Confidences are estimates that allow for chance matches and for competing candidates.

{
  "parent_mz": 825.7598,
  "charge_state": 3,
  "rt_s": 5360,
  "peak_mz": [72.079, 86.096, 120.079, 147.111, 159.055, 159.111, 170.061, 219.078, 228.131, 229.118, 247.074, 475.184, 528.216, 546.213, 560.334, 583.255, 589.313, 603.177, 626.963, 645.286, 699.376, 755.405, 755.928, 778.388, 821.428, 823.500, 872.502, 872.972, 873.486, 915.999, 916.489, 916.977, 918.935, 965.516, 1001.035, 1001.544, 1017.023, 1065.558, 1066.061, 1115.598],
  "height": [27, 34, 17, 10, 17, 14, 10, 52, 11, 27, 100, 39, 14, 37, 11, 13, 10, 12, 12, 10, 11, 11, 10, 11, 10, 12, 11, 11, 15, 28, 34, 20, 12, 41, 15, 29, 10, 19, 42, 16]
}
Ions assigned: imm V = 72.08, imm L/I = 86.10, imm F = 120.08, y1 = 147.11, a2 = 219.08, int. NL = 228.13, int. VE = 229.12, b2 = 247.07, b4 = 475.18, b5-H2O = 528.22, b5 = 546.21, y10++ = 560.33, b6 = 645.29, y13++ = 755.41, y16++ = 916.00, y17++ = 965.52, y18++ = 1001.04, y18++ 13C = 1001.54, y19++ = 1065.56, y19++ 13C = 1066.06
ID: DMVEAVSFSNLYAPEHLIVNVK
Certainty: 0.90
Modifications: none; Calculated mass: 2474.2515 Da; Error: +2.4 ppm; Share of listed intensity explained: 68%; Backbone bonds with an ion: 8 of 21; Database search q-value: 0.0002; Precursor neutral mass: 2474.258 Da; Residues the ladder does not order: D1-M2, S7-S9, N10-Y12, A13-V21

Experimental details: Origin (species): Morus alba. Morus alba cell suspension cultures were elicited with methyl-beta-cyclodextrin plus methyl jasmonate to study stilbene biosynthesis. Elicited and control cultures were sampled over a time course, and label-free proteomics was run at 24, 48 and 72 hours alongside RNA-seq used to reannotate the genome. Protein cleavage by trypsin. MS/MS on 6550 iFunnel Q-TOF LC/MS, fragmentation by CID.